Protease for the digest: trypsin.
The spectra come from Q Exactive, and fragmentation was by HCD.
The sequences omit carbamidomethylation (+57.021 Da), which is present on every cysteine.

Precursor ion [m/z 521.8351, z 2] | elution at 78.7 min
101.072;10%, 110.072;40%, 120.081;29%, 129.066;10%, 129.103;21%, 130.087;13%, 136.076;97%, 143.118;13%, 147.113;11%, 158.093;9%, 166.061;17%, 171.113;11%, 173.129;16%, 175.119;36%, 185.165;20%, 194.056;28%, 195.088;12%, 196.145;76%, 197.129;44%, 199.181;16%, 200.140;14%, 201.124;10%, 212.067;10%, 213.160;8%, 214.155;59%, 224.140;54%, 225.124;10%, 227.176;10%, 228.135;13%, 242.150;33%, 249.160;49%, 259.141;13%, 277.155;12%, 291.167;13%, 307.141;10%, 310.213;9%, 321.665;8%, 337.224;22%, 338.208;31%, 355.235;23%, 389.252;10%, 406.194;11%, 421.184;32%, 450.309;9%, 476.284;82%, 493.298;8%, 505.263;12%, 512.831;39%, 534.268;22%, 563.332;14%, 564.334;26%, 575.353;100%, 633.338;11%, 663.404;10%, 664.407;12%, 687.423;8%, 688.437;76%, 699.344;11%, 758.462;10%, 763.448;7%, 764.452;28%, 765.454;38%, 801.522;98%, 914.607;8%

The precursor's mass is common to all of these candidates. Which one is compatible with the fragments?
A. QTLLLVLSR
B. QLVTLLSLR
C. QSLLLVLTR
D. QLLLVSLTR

Best fit: D
In terms of matched b and y ions, the counts are 2 for A, 4 for B, 3 for C and 9 for D.

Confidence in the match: 99%
Labelled peaks:
575.353: y5
801.522: y7
476.284: y4
688.437: y6
214.155: a2
224.140: b2-H2O
512.831: precursor-H2O 2+
175.119: y1
242.150: b2
338.208: b3-NH3
355.235: b3
337.224: b3-H2O
185.165: int(LV-CO)
199.181: int(LL-CO)
173.129: int(SL-CO)
259.141: y2-NH3
201.124: int(SL)
389.252: y3
225.124: b2-NH3
101.072: a1
227.176: int(LL)
158.093: y1-NH3
450.309: b4-H2O
213.160: int(LV)
914.607: y8